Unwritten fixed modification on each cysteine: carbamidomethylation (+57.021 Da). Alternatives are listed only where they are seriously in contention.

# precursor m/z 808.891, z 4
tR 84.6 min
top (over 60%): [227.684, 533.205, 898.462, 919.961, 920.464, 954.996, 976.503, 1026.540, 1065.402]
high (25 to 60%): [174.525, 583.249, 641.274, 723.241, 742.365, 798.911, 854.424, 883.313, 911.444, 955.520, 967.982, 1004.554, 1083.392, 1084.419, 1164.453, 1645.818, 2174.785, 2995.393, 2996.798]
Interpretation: no confident match
Measured neutral mass: 3231.535 Da

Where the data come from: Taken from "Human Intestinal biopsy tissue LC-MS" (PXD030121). Sample source (organism): Homo sapiens. Proteins were proteolysed with trypsin. The instrument in this experiment was Orbitrap Exploris 480; ions were fragmented by HCD.